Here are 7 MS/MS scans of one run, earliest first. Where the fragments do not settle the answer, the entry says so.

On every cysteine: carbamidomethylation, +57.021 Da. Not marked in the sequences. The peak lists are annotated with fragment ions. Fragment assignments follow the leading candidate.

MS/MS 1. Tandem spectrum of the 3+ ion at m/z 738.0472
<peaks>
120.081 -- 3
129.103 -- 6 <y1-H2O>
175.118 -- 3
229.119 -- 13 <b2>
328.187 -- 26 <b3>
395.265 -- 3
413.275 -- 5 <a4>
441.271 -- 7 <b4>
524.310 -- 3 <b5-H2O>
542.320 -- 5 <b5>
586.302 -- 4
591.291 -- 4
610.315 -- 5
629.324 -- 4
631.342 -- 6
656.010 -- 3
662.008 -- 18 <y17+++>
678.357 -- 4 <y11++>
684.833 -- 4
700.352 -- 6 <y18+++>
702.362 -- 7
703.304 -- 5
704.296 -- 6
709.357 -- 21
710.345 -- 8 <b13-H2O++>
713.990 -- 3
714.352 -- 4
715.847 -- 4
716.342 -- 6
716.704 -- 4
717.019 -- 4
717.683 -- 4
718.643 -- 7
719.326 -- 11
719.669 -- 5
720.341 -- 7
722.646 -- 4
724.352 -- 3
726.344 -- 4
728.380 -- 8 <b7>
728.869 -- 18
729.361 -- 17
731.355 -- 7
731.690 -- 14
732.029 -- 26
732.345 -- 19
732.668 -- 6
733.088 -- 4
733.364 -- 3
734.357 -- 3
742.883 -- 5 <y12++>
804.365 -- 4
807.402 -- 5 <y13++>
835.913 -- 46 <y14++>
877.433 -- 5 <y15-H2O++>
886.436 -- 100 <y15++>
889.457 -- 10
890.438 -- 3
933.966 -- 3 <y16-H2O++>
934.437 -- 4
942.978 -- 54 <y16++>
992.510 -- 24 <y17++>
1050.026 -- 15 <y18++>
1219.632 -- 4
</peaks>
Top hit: IDVITGEETEHNVLKINCK [0.90]
Monoisotopic mass: 2211.1205 Da

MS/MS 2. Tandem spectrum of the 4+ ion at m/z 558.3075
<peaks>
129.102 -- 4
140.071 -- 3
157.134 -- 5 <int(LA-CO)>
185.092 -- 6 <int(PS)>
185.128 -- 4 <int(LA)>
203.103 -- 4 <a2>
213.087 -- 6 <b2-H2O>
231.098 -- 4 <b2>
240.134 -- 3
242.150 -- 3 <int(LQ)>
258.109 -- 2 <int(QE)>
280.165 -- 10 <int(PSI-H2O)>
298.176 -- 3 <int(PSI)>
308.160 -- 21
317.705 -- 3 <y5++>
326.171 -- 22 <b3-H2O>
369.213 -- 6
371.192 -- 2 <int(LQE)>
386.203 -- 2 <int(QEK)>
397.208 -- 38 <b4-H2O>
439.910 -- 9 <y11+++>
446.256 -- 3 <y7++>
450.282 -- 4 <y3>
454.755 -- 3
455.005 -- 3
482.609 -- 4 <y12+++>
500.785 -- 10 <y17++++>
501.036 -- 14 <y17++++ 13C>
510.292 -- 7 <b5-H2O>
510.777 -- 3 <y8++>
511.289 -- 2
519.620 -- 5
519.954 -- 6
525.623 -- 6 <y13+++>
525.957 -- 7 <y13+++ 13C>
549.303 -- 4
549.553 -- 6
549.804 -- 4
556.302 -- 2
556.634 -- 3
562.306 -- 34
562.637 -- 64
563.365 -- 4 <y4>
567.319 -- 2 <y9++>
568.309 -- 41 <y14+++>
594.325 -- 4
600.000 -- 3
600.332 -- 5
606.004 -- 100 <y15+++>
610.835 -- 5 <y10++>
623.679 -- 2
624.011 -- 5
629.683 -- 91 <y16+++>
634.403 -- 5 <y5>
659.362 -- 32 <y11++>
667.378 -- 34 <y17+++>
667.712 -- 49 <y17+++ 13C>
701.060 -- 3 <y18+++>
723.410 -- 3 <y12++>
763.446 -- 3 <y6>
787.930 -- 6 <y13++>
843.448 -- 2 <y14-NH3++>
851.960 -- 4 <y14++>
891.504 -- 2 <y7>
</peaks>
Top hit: ETLALQEKPSIEQEALFKR [0.99]
Monoisotopic mass: 2229.2005 Da

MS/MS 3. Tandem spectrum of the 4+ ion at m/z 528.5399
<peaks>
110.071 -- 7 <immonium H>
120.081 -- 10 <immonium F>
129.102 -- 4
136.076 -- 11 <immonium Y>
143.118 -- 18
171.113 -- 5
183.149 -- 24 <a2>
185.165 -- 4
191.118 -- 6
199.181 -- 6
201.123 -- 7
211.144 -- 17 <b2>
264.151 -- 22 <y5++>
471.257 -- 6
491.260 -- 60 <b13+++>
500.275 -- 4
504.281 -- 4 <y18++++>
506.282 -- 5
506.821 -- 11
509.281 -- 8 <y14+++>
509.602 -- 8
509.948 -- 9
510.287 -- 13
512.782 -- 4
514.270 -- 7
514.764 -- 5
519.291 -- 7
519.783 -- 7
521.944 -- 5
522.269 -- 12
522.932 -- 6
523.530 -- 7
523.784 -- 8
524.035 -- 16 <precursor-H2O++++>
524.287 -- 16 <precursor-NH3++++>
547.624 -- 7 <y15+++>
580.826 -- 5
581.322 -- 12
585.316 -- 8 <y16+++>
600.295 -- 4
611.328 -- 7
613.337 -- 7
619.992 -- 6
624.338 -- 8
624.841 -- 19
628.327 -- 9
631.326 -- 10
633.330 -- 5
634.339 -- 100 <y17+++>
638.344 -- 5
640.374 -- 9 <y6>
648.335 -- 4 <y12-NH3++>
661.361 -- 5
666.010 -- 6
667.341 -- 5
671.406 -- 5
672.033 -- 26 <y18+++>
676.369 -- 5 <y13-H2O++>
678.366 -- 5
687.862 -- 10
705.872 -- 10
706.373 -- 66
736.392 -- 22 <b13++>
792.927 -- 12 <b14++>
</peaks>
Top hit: PLFLDRGYTSALHLPSAPR [0.90]
Monoisotopic mass: 2110.1324 Da

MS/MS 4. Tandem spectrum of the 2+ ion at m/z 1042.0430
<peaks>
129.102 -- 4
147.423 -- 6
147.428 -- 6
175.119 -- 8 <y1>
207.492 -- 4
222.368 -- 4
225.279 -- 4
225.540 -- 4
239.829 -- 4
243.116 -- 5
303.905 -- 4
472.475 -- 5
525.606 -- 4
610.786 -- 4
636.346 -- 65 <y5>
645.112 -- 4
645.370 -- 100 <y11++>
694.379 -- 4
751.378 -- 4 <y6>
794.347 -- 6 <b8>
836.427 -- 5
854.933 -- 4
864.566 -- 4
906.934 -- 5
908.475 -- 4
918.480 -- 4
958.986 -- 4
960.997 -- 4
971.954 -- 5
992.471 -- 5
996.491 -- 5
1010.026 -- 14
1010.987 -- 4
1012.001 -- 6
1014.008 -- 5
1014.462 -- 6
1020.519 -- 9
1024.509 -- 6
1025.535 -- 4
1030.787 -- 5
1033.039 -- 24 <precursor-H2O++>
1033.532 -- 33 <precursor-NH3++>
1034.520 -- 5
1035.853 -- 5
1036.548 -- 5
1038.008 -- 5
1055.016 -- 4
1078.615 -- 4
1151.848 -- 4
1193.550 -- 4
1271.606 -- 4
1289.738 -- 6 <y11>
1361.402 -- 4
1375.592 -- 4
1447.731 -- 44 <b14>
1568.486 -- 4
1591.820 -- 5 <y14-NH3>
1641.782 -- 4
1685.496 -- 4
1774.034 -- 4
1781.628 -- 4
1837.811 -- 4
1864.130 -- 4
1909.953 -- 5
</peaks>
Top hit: GGFNVFGDGLVRLDGQLYR [0.60] / something unlisted [0.40]

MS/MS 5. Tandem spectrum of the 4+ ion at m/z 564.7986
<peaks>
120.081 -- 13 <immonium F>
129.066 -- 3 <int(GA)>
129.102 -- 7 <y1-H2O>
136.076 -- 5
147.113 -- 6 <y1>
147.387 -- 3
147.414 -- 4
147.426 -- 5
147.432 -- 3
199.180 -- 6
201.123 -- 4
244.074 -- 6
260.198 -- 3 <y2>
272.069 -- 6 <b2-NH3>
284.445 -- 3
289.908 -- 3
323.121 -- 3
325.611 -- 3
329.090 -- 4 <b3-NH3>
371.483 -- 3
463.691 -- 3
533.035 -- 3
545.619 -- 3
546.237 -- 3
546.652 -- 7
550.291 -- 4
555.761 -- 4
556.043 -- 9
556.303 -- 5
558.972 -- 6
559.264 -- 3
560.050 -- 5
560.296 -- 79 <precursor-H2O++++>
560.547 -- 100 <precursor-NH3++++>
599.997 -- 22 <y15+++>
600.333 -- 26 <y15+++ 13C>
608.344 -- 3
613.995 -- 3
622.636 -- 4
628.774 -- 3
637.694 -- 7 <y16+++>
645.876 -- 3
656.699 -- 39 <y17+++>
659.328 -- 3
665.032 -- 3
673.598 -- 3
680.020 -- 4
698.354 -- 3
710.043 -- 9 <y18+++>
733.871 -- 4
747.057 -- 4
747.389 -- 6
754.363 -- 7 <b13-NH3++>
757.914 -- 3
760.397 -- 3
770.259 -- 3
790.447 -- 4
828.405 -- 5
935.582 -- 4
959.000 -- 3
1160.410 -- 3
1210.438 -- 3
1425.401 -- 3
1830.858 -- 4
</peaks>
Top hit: QCGLGARPFRFSFFPDLLK [0.90]
Monoisotopic mass: 2255.1674 Da

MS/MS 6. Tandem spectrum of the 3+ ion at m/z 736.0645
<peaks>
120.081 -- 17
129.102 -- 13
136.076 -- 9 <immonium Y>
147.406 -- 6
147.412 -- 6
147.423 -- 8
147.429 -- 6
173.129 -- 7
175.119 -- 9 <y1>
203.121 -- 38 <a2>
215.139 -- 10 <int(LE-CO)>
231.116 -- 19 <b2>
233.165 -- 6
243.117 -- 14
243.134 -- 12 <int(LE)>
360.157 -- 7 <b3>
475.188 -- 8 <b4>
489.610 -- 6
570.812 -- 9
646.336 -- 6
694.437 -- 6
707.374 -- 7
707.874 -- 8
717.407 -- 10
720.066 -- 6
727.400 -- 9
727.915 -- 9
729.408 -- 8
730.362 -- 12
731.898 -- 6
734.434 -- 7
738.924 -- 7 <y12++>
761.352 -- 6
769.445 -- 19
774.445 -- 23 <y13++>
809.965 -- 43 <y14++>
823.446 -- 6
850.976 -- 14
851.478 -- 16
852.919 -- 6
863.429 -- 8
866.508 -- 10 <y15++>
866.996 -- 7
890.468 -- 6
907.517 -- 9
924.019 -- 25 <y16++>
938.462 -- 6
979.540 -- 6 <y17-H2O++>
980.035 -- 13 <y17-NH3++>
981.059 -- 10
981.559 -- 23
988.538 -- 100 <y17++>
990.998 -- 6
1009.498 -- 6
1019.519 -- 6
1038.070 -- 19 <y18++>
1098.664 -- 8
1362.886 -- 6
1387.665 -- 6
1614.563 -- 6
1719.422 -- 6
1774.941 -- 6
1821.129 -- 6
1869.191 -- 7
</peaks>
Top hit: MVEDLAASYIVLKLENEIR [0.90]
Monoisotopic mass: 2205.1715 Da

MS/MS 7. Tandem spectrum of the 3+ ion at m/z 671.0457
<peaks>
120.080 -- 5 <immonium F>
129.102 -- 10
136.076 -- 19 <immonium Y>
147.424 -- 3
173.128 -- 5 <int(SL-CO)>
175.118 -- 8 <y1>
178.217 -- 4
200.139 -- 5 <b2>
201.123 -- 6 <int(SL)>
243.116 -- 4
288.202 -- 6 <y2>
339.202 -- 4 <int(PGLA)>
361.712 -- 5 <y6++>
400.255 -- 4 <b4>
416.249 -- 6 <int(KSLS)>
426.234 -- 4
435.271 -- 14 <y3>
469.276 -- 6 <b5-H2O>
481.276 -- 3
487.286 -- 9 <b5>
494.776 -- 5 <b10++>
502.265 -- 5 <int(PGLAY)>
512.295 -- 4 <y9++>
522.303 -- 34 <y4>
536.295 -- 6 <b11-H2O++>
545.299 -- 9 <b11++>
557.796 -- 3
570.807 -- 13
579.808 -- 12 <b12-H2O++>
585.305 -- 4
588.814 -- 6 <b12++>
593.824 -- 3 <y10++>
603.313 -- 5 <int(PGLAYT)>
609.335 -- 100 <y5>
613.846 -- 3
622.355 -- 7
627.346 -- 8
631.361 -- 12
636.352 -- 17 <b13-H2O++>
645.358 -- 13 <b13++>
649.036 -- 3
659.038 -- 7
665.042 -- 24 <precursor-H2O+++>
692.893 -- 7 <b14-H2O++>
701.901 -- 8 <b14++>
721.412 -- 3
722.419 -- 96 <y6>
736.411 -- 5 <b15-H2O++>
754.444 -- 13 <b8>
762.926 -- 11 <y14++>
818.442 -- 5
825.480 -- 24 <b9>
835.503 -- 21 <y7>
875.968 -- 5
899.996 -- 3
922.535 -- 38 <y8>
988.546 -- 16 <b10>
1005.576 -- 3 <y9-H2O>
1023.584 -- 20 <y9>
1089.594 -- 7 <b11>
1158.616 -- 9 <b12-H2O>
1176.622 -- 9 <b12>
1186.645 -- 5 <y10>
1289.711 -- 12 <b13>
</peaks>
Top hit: AKSLSPGLAYTSLLSSFLR [0.99]
Monoisotopic mass: 2010.1150 Da

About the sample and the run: Sample conditions: run type: standard. Ions fragmented via HCD. Source: synthetic peptides.